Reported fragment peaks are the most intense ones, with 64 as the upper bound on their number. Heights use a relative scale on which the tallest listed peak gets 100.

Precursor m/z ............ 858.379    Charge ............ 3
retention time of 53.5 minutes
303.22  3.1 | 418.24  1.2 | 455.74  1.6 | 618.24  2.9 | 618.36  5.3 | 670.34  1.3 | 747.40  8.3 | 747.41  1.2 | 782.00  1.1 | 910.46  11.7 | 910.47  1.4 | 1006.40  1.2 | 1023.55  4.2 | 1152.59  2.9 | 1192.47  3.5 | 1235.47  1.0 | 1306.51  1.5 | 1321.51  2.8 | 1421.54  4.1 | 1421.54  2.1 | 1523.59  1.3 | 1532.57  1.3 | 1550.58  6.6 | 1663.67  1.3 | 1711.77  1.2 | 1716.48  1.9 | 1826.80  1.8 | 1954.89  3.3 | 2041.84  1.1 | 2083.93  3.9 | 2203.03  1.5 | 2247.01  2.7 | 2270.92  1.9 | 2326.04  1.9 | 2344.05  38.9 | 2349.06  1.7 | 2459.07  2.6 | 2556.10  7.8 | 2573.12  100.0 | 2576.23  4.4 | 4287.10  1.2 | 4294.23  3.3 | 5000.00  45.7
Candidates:
1. NDPYEKDDEEADEIYESIDKR	99%
PTMs: none
Theoretical neutral mass: 2572.1089 Da
Explained intensity: 72%
Cleavages seen: 16 of 20
Neutral mass: 2572.115 Da
Stretches of unproven order: D8-E10, S17-I18, K20-R21
What each peak is:
* 2573.12 = precursor
* 2344.05 = y19
* 910.46 = y7
* 747.40 = y6
* 1550.58 = b13
* 618.36 = y5
* 1023.55 = y8
* 1421.54 = b12
* 2083.93 = y17
* 1954.89 = y16
* 303.22 = y2
* 618.24 = b10++
* 1152.59 = y9
* 2247.01 = y18
* 2459.07 = y20
* 2326.04 = y19-H2O
* 2270.92 = b19
* 1826.80 = y15
* 455.74 = y7++
* 1306.51 = b11
* 1532.57 = b13-H2O
* 1663.67 = b14
* 1711.77 = y14
* 418.24 = y3
* 1235.47 = b10

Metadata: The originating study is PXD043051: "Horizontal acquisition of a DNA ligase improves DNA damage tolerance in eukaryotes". Taxonomy: Adineta vaga. Conditions of this sample: material: whole animal soluble protein extract. Peptides were generated by digestion with trypsin. Tandem mass spectra were obtained on timsTOF Pro.